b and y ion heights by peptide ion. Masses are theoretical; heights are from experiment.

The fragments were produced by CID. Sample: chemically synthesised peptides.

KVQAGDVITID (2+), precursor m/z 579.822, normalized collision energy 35
247.129,21 <y2>
348.177,24 <y3>
356.229,6 <b3>
427.266,6 <b4>
456.761,24 <b9(2+)>
461.261,18 <y4>
484.288,6 <b5>
513.303,100 <b10(2+)>
560.329,12 <y5>
599.315,9 <b6>
675.356,6 <y6>
698.383,21 <b7>
803.415,9 <y8>
811.467,68 <b8>
912.515,59 <b9>
931.473,3 <y9>

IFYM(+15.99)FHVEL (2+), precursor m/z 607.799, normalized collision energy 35
261.145,26 <y2>
360.213,2 <y3>
424.223,4 <b3>
477.723,21 <y7(2+)>
497.272,6 <y4>
542.252,52 <b8(2+)>
551.257,16 <y8(2+)>
571.258,6 <b4>
644.340,11 <y5>
718.327,3 <b5>
791.376,13 <y6>
855.386,6 <b6>
954.454,100 <b7>
1083.497,8 <b8>
1101.507,10 <y8>

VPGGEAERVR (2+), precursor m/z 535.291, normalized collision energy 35
175.119,7 <y1>
197.128,1 <b2>
274.187,5 <y2>
315.688,6 <y5(2+)>
380.209,8 <y6(2+)>
398.701,2 <b8(2+)>
408.720,5 <y7(2+)>
430.288,14 <y3>
437.230,40 <y8(2+)>
440.214,5 <b5>
448.235,2 <b9(2+)>
485.757,100 <y9(2+)>
511.251,2 <b6>
630.368,9 <y5>
640.294,7 <b7>
796.395,6 <b8>
816.432,2 <y7>
873.454,7 <y8>
895.463,10 <b9>
970.506,1 <y9>

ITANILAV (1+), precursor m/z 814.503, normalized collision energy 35
400.219,18 <b4>
513.303,58 <b5>
529.334,2 <y5>
600.372,3 <y6>
626.387,66 <b6>
697.424,100 <b7>

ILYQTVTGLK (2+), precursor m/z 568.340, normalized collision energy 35
227.175,26 <b2>
260.197,1 <y2>
317.218,9 <y3>
390.239,6 <b3>
418.266,9 <y4>
455.256,34 <y8(2+)>
511.798,5 <y9(2+)>
517.334,6 <y5>
518.297,9 <b4>
618.382,20 <y6>
619.345,7 <b5>
718.413,4 <b6>
746.441,22 <y7>
819.461,2 <b7>
876.483,1 <b8>
909.504,100 <y8>
989.567,11 <b9>
1022.588,5 <y9>

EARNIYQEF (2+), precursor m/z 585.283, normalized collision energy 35
166.086,5 <y1>
292.661,5 <b5(2+)>
295.129,10 <y2>
357.188,100 <b3>
423.187,9 <y3>
438.222,7 <b7(2+)>
471.231,10 <b4>
485.243,12 <y7(2+)>
502.743,97 <b8(2+)>
520.762,9 <y8(2+)>
699.335,3 <y5>
747.378,17 <b6>
813.378,34 <y6>
875.437,40 <b7>
969.479,2 <y7>
1004.480,12 <b8>
1040.516,3 <y8>

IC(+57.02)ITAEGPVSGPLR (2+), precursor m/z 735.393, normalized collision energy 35
274.122,15 <b2>
385.256,6 <y3>
387.206,9 <b3>
442.277,22 <y4>
456.251,3 <y9(2+)>
488.254,9 <b4>
491.769,3 <y10(2+)>
529.309,32 <y5>
542.293,5 <y11(2+)>
559.291,14 <b5>
598.835,8 <y12(2+)>
628.378,3 <y6>
678.851,17 <y13(2+)>
688.333,31 <b6>
725.430,100 <y7>
745.355,8 <b7>
782.452,82 <y8>
842.408,3 <b8>
911.495,62 <y9>
941.476,18 <b9>
982.532,29 <y10>
1028.508,15 <b10>
1083.579,49 <y11>
1085.530,3 <b11>
1196.663,29 <y12>
1295.666,9 <b13>

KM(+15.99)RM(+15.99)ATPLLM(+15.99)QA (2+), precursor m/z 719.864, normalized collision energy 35
365.149,2 <y3>
537.794,1 <b9(2+)>
579.274,4 <b4>
611.311,5 <b10(2+)>
655.817,11 <y11(2+)>
675.341,6 <b11(2+)>
688.370,100 <y6>
751.359,2 <b6>
961.496,1 <b8>
1074.580,2 <b9>

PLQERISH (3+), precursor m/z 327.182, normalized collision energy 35
156.077,22 <y1>
211.144,16 <b2>
243.109,6 <y2>
256.651,8 <y4(2+)>
321.172,63 <y5(2+)>
339.203,2 <b3>
356.193,3 <y3>
369.219,3 <b6(2+)>
385.201,49 <y6(2+)>
412.735,9 <b7(2+)>
441.743,100 <y7(2+)>
468.245,11 <b4>
512.294,3 <y4>
641.337,4 <y5>

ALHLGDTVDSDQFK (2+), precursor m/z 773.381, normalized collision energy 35
294.181,2 <y2>
322.187,23 <b3>
404.222,3 <b8(2+)>
422.240,6 <y3>
435.271,12 <b4>
492.293,4 <b5>
527.738,4 <y9(2+)>
537.267,3 <y4>
607.320,13 <b6>
624.299,20 <y5>
626.794,2 <b12(2+)>
681.320,100 <y12(2+)>
700.328,3 <b13(2+)>
708.367,6 <b7>
737.862,8 <y13(2+)>
739.326,13 <y6>
807.436,6 <b8>
838.394,8 <y7>
922.463,18 <b9>
939.442,19 <y8>
1009.495,3 <b10>
1054.469,16 <y9>
1111.490,83 <y10>
1124.522,11 <b11>
1224.574,35 <y11>
1252.580,5 <b12>
1361.633,1 <y12>
1399.649,6 <b13>

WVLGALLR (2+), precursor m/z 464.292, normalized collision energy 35
175.119,1 <y1>
286.155,44 <b2>
288.203,3 <y2>
321.719,1 <y6(2+)>
399.239,12 <b3>
401.287,5 <y3>
456.261,18 <b4>
472.324,3 <y4>
527.298,3 <b5>
529.346,27 <y5>
640.382,2 <b6>
642.430,100 <y6>
741.498,3 <y7>
753.466,1 <b7>

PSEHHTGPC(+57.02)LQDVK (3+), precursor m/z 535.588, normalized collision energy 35
246.181,38 <y2>
294.630,1 <b5(2+)>
314.135,2 <b3>
345.154,3 <b6(2+)>
361.208,1 <y3>
373.664,3 <b7(2+)>
430.221,8 <y7(2+)>
451.194,3 <b4>
458.731,3 <y8(2+)>
489.267,2 <y4>
502.206,3 <b9(2+)>
509.255,8 <y9(2+)>
558.748,2 <b10(2+)>
577.785,5 <y10(2+)>
588.253,8 <b5>
602.351,2 <y5>
622.777,3 <b11(2+)>
646.314,7 <y11(2+)>
680.291,100 <b12(2+)>
689.300,2 <b6>
710.836,5 <y12(2+)>
729.825,11 <b13(2+)>
746.322,3 <b7>
754.352,16 <y13(2+)>
762.381,1 <y6>
859.434,4 <y7>
916.456,6 <y8>
1017.503,2 <y9>

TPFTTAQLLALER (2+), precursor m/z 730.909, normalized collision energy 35
304.162,16 <y2>
346.176,21 <b3>
417.246,43 <y3>
447.224,16 <b4>
488.283,95 <y4>
507.801,1 <y9(2+)>
548.271,12 <b5>
558.325,2 <y10(2+)>
601.367,93 <y5>
619.309,14 <b6>
631.859,22 <y11(2+)>
680.385,39 <y12(2+)>
714.451,56 <y6>
747.367,9 <b7>
842.509,97 <y7>
860.451,22 <b8>
913.547,96 <y8>
973.535,32 <b9>
1014.594,100 <y9>
1044.572,18 <b10>
1115.642,66 <y10>
1157.656,12 <b11>
1262.710,33 <y11>
1286.699,10 <b12>

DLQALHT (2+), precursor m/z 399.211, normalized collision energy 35
120.066,5 <y1>
229.118,43 <b2>
257.124,18 <y2>
285.156,21 <y5(2+)>
339.682,17 <b6(2+)>
341.698,9 <y6(2+)>
357.177,20 <b3>
370.208,36 <y3>
428.214,14 <b4>
441.246,71 <y4>
541.298,18 <b5>
569.304,100 <y5>
678.357,11 <b6>